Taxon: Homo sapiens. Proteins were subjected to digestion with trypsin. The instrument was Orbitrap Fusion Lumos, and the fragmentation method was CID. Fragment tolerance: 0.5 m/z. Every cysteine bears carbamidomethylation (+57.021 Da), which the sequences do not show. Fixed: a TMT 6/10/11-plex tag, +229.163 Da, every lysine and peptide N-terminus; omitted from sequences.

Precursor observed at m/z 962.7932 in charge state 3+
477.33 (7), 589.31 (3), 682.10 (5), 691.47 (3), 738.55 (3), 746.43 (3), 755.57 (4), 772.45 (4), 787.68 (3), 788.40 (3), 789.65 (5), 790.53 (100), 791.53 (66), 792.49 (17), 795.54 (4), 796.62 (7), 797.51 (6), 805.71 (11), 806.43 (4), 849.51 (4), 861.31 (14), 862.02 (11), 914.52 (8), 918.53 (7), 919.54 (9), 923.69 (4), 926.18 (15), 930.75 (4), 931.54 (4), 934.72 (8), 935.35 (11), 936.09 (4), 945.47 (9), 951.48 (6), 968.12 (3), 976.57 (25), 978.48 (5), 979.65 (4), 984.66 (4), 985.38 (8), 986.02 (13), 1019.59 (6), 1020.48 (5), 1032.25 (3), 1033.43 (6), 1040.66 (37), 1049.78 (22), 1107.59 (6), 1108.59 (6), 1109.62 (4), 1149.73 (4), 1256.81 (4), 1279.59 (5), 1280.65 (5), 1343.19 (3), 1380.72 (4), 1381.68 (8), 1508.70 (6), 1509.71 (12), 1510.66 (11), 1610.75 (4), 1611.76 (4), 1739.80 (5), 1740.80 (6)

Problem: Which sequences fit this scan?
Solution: PFM(+15.99)LDEEGDTQTEETQPSETK, 0.99

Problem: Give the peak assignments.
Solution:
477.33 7 y2
589.31 3 y3-NH3
682.10 5 ?
691.47 3 ?
738.55 3 ?
746.43 3 ?
755.57 4 ?
772.45 4 y5-H2O
787.68 3 ?
788.40 3 ?
789.65 5 ?
790.53 100 y5
791.53 66 y5 isotope
792.49 17 ?
795.54 4 ?
796.62 7 ?
797.51 6 ?
805.71 11 b12^2
806.43 4 ?
849.51 4 b5
861.31 14 ?
862.02 11 y13^2
914.52 8 ?
918.53 7 y6
919.54 9 ?
923.69 4 ?
926.18 15 ?
930.75 4 ?
931.54 4 ?
934.72 8 b14^2
935.35 11 ?
936.09 4 ?
945.47 9 ?
951.48 6 ?
968.12 3 ?
976.57 25 ?
978.48 5 b6
979.65 4 ?
984.66 4 ?
985.38 8 b15^2
986.02 13 ?
1019.59 6 ?
1020.48 5 ?
1032.25 3 ?
1033.43 6 ?
1040.66 37 ?
1049.78 22 ?
1107.59 6 b7
1108.59 6 ?
1109.62 4 ?
1149.73 4 ?
1256.81 4 ?
1279.59 5 b9
1280.65 5 y20^2
1343.19 3 ?
1380.72 4 b10
1381.68 8 ?
1508.70 6 b11
1509.71 12 ?
1510.66 11 ?
1610.75 4 ?
1611.76 4 ?
1739.80 5 ?
1740.80 6 ?